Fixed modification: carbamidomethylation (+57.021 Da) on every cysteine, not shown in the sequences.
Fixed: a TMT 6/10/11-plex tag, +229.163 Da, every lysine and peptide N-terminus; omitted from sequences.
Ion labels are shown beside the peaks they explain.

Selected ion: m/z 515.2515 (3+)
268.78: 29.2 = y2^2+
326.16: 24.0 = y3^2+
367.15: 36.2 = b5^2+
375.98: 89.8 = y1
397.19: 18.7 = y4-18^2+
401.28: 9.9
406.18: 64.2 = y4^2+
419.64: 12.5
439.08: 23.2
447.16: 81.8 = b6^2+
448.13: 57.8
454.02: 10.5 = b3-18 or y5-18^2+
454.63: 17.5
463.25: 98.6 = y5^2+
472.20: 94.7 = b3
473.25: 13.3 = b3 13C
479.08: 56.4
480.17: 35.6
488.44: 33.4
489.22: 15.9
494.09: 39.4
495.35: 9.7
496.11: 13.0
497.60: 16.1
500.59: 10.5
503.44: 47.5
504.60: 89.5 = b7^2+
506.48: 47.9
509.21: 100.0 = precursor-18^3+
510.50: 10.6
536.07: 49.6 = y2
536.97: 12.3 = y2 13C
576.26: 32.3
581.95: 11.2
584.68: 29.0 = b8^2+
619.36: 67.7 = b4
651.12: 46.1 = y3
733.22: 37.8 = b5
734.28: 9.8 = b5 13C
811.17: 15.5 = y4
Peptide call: GNAFNCDCK (0.99)
Modified residues: only the fixed ones; Precursor error: +0.1 ppm; Intensity explained: 67%; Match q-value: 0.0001; Neutral mass: 1542.733 Da; Residues whose order the peaks leave open: G1-A3

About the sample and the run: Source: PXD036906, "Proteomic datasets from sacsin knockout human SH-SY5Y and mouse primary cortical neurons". The analysed material came from Mus musculus. The peptides come from proteins digested with trypsin. The data were collected using CID fragmentation. Fragment m/z values are accurate only to about 0.5.